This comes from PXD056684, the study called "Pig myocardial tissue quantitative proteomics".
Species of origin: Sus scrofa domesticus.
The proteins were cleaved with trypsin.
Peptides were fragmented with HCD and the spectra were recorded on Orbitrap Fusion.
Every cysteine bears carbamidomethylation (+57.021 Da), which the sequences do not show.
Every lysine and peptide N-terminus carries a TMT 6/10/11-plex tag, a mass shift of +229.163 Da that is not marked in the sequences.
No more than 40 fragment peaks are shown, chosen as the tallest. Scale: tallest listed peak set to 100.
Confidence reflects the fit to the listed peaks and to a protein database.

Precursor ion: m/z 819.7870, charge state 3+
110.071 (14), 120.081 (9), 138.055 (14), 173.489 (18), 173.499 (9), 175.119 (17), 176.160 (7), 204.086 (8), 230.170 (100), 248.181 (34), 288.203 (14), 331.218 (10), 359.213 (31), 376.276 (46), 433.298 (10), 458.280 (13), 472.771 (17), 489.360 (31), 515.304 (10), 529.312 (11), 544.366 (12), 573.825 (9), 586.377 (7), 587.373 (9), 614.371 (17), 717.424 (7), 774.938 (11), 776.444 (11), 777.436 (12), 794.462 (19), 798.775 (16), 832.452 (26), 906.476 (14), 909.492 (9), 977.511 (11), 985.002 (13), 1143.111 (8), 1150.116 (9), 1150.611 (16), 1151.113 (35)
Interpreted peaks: 376.276 [y1]; 489.360 [y2]; 794.462 [y4]; 909.492 [y5]; 776.444 [y9(2+)]; 359.213 [b1]; 458.280 [b2]; 515.304 [b3]; 614.371 [b4]; 777.436 [b5]; 906.476 [b6]; 977.511 [b7]; 717.424 [b9(2+)]; 774.938 [b10(2+)]; 832.452 [b11(2+)]; 985.002 [b13(2+)]; 331.218 [a1]; 586.377 [a4]; 230.170 [intact tag]
Best candidate: EVGVYEAVKDDSW[+31.9898]LK
Estimated probability: 90%
Molecular formula: C103[13C]12H180N21[15N]3O34 | Precursor error: -0.6 ppm | Explained intensity: 57% | Cleavages seen: 12 of 14 | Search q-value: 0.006 | Neutral mass: 2456.339 Da | Stretches of unproven order: V8-K9, S12-W13